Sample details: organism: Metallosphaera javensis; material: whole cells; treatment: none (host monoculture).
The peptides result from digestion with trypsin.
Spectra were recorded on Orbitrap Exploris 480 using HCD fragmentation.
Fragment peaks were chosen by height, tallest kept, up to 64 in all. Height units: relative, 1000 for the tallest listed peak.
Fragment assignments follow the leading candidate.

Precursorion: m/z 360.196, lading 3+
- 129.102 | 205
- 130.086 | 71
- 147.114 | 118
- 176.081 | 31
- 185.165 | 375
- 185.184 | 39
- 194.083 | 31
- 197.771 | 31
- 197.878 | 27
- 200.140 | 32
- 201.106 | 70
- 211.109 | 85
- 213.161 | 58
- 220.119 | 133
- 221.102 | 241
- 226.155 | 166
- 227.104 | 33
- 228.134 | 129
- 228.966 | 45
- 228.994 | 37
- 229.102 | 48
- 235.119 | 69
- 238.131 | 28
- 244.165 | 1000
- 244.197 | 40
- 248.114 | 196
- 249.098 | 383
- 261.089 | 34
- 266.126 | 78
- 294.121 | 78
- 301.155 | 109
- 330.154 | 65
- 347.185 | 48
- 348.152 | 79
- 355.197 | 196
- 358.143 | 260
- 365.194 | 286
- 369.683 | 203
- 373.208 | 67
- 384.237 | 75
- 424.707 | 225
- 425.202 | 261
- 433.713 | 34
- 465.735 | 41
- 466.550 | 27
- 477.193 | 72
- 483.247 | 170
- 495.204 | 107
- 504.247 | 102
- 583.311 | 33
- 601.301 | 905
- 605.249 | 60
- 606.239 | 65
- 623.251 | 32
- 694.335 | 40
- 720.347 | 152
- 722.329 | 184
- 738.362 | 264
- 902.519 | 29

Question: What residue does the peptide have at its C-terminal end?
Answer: The residue is lysine (K).

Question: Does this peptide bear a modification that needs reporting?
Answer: No, there is none to report.

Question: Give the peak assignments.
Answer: y1-H2O 129.10, y1-NH3 130.09, y1 147.11, a2 185.17, int(VQ-CO) 200.14, int(PM-CO) 201.11, b2 213.16, y2-H2O 226.16, int(EP) 227.10, int(VQ) 228.13, int(PM) 229.10, int(HP) 235.12, int(QH-CO) 238.13, y2 244.17, int(ME) 261.09, int(QH) 266.13, y5++ 301.16, y3-H2O 355.20, int(PME) 358.14, int(VQH) 365.19, y6++ 369.68, y3 373.21, y7-H2O++ 424.71, y7-NH3++ 425.20, y7++ 433.71, y8++ 483.25, int(HPME) 495.20, y4 504.25, y5 601.30, y6-H2O 720.35, y6 738.36

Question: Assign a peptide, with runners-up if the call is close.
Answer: IVQHPMEPK
Probability: 99%
Also possible: nothing close

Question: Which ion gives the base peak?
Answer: What appears at m/z 244.165 is y2, namely the last 2 residues (PK), charge 1+.

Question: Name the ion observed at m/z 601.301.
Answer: m/z: 601.301 | Ion: y5 | Description: the last 5 residues (PMEPK), charge 1+

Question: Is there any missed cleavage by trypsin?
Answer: None.

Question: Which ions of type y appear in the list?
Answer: y1, y2, y3, y4, y5, y6, y7 and y8.